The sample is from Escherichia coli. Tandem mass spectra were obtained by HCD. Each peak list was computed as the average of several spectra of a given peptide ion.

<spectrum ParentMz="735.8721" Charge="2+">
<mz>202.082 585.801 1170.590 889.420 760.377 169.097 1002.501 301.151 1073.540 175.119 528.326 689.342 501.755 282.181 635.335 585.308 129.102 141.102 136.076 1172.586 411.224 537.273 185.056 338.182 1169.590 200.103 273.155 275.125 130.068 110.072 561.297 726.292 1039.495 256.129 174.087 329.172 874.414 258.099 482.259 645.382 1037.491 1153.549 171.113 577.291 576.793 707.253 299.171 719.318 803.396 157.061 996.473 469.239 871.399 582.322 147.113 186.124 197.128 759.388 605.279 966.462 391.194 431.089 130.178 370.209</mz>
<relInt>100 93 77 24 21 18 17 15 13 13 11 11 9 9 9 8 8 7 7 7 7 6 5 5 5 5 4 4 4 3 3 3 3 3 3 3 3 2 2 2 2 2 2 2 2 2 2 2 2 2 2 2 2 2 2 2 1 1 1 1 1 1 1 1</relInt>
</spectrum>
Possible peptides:
#1 SNVPALEAC[+58.0055]PQKR, probability 0.99
Modified residues: carboxymethylation on C9; Formula: C61H103N19O21S; Calculated monoisotopic mass: 1469.7297 Da; Matched intensity: 81%; Backbone bonds with an ion: 9 of 12; Organism: Escherichia coli; Order not fixed by the main ion series: S1-N2, P10-K12
Assignments: int(PA-CO) (141.102); int(PA) (169.097); a2 (174.087); y1 (175.119); b2-NH3 (185.056); int(VP) (197.128); b2 (202.082); a3 (273.155); int(PAL) (282.181); b3 (301.151); int(PALE) (411.224); b5 (469.239); int(PALEA) (482.259); y8^2+ (501.755); y4 (528.326); y9^2+ (537.273); y10-H2O^2+ (576.793); y10-NH3^2+ (577.291); b6 (582.322); y10^2+ (585.801); y11^2+ (635.335); y5 (689.342); y6 (760.377); y7 (889.420); y8 (1002.501); y9 (1073.540); y10 (1170.590)